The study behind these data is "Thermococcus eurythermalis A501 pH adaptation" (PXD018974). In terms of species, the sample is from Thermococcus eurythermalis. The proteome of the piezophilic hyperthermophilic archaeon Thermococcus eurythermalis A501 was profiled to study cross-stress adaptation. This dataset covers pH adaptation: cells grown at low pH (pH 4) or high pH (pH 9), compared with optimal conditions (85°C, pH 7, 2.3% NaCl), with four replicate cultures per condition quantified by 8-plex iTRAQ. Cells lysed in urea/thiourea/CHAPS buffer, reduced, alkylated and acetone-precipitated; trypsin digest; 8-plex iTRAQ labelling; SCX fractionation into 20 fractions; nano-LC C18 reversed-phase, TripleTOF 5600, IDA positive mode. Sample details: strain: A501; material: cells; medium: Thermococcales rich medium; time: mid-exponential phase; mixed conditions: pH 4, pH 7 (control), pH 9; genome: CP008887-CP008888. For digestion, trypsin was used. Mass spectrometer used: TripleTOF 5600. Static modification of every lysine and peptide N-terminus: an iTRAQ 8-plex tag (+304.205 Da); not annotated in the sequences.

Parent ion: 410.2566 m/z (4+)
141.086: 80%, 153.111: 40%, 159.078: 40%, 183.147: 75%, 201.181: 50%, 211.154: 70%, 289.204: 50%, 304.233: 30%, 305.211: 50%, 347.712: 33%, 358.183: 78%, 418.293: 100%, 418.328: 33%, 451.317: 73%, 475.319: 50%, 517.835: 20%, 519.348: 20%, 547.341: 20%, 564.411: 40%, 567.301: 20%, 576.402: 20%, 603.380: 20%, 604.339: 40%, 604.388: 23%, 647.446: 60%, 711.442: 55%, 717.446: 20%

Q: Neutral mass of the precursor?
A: 1636.997 Da, from (m/z − 1.00728) × 4.

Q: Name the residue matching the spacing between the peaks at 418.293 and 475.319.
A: Observed difference: 57.026. Matching residue: glycine (G). Residue mass: 57.021.

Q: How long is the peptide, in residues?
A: 9 residues long.

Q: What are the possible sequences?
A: IGELPIM[+15.9949]LK (prob. 0.99)

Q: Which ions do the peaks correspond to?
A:
305.211 tag ion
347.712 y3-NH3++
358.183 internal PIM[+15.9949]
418.293 b1
451.317 y1
475.319 b2
517.835 y6++
564.411 y2
647.446 y3-CH4SO
711.442 y3
717.446 b4

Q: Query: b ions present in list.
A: b1, b2 and b4.

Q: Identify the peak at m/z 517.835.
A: The peak at m/z 517.835 belongs to y6++, i.e. the last 6 residues (LPIMLK), charge 2+.